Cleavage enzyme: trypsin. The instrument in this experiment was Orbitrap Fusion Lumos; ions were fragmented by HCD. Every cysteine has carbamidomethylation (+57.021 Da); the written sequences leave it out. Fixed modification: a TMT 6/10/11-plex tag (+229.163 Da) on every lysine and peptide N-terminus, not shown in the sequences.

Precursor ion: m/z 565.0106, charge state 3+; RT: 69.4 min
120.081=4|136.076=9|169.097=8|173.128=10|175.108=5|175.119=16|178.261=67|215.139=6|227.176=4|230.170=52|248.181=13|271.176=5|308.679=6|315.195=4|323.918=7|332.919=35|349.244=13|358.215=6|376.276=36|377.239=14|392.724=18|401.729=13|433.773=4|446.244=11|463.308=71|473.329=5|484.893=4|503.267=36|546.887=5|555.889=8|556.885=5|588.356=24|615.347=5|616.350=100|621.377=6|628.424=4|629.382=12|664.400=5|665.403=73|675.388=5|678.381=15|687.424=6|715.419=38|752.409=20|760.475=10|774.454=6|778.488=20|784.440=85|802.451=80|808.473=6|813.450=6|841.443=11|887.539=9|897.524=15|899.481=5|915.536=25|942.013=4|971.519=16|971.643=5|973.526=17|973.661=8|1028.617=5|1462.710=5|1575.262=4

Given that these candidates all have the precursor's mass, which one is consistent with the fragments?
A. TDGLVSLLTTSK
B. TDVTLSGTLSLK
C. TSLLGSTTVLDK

A

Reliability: 99%
What each peak is: 616.350: b4; 784.440: b6-H2O; 802.451: b6; 665.403: y4; 463.308: y2; 230.170: cleaved tag; 715.419: b5; 376.276: y1; 503.267: b3; 915.536: b7; 588.356: a4; 778.488: y5; 897.524: b7-H2O; 446.244: b2; 760.475: y5-H2O; 887.539: a7; 215.139: internal-LT; 687.424: a5; 774.454: a6; 1028.617: b8; 227.176: internal-LL